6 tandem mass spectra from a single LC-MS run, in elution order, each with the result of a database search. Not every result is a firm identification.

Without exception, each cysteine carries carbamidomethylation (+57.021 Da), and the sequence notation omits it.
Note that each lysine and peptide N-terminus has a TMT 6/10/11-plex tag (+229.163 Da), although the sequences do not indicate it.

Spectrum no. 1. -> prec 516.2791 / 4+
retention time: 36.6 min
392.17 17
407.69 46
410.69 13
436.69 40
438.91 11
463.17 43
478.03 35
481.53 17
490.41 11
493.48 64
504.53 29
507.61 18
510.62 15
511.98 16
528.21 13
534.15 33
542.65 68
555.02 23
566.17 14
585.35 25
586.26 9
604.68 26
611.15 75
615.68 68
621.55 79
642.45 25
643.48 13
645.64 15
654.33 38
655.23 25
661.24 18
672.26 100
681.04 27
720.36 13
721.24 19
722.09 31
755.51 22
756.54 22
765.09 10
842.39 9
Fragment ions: y3 +CGR = 392.17, y4 +A = 463.17, y5 +A = 534.15, y7 +VS = 720.36, y10++ +E(na)VI = 542.65, y11++ +H = 611.15, y11+++ = 407.69, y12++ +S = 654.33, y12+++ = 436.69, y14+++ +GL = 493.48, b3 +LIE = 585.35, b4 +G = 642.45, b5 +L = 755.51, b7++ +SH = 490.41, b9++ +E(na)V = 615.68, b10++ +I = 672.26, b12++ +VS = 765.09, precursor-H2O++++ = 511.98, b3 isotope = 586.26, b4 isotope = 643.48
Suggested sequence: LIEGLSHEVIVSAACGR + a sodium ion in place of a proton (+21.982 Da) (site open)
Certainty: 90%
Alternatives: n/a
From protein: Protein RCC2 (RCC2, Q9P258)

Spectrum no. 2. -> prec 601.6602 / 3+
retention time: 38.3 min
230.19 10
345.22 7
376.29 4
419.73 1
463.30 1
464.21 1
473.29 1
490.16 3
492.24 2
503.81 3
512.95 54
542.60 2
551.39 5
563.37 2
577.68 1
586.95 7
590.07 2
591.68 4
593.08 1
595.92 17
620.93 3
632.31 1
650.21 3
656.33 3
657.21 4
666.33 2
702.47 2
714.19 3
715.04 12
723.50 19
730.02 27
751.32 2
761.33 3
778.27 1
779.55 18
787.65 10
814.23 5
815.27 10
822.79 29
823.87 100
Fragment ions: none made
Suggested sequence: unknown

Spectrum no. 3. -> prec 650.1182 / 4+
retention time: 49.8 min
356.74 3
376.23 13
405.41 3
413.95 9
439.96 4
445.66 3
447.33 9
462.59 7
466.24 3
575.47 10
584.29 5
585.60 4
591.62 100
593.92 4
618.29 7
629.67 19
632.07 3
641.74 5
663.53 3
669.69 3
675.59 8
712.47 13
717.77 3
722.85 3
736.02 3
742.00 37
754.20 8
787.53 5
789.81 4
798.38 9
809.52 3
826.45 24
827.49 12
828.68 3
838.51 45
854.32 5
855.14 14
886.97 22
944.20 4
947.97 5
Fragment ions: y1 +K = 376.23, y2 +A = 447.33, y11++ = 754.20, y14++ +PPA = 886.97, b3 +QLL = 584.29, b4 +Q = 712.47, b5 +N = 826.45, b5++ = 413.95, b13++ = 798.38, b5-NH3 = 809.52, b5 isotope = 827.49
Suggested sequence: QLLQNPPAGVDPIIWEQAK + a sodium ion in place of a proton (+21.982 Da) (site open)
Certainty: 90%
Alternatives: n/a
From protein: Nucleoporin p54 (NUP54, Q7Z3B4)

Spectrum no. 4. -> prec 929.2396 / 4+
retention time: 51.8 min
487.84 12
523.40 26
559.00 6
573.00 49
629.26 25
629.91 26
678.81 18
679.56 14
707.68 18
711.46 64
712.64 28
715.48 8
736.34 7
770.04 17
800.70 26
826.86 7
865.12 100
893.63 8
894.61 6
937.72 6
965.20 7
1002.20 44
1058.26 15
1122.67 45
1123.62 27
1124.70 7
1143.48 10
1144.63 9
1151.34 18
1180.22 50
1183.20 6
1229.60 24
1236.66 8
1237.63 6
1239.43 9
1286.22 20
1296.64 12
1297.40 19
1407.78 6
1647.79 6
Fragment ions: y6 = 711.46, y10 = 1122.67, y13++ +GLD(na) = 715.48, y18++ = 965.20, y19++ +W = 1058.26, y21++ +GE = 1151.34, y23++ +VG = 1229.60, b4++ = 487.84, b5++ +A = 523.40, b6++ +V = 573.00, b7++ +L = 629.26, b8++ +V = 678.81, b9++ +G = 707.68, b10++ +G = 736.34, b11++ +E = 800.70, b12++ +W = 893.63, b17++ = 1143.48, b20++ +GLD(na) = 1296.64, y6 isotope = 712.64, y10 isotope = 1123.62
Suggested sequence: KEEEAVLVGGEWSPSLDGLDPQADPQVLVR with a sodium ion in place of a proton (+21.982 Da) (unlocalised)
Certainty: 40%
Alternatives: n/a

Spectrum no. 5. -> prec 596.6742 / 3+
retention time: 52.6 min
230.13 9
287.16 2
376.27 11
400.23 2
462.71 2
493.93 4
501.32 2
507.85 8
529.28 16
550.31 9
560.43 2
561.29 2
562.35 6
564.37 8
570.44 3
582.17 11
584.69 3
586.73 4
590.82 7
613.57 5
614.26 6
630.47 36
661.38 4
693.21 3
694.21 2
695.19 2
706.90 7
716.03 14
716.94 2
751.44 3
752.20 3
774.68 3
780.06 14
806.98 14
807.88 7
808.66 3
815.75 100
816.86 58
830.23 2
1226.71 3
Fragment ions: none made
Suggested sequence: no reliable match

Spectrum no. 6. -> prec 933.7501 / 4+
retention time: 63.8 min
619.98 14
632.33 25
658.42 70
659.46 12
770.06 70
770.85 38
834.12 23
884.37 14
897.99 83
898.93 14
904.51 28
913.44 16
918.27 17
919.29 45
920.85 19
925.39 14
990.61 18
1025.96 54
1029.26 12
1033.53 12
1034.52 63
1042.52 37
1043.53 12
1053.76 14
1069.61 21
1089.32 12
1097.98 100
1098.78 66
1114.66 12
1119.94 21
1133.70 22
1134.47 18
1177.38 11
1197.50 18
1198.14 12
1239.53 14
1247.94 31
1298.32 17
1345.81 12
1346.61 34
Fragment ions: y4 = 632.33, y17++ = 1033.53, y19++ +GA = 1097.98, y21++ +QA = 1197.50, y22++ +T = 1247.94, y24++ +PV = 1345.81, b4 = 658.42, b6 +PE = 884.37, b8 +AS = 1042.52, b13++ = 770.06, b19++ = 1034.52, b4 isotope = 659.46, b8 isotope = 1043.53
Suggested sequence: EEAVPEASPVTQAGASVITVETVIQENVGAQK + a sodium ion in place of a proton (+21.982 Da) (site open)
Certainty: 40%
Alternatives: n/a

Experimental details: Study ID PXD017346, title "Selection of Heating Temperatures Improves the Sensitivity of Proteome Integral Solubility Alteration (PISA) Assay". Origin (species): Homo sapiens. Lysates reduced (TCEP), alkylated (iodoacetamide), SP3 on-bead Lys-C/trypsin digestion, TMT labelling, pooling, high-pH reversed-phase fractionation into 24 fractions; LC-MS/MS with FAIMS on Orbitrap Fusion. Experimental condition: material: cell line lysate. Proteins were proteolysed with trypsin. Instrument = Orbitrap Fusion; fragmentation = CID. Fragments were measured at unit resolution, so match them within 0.5 m/z.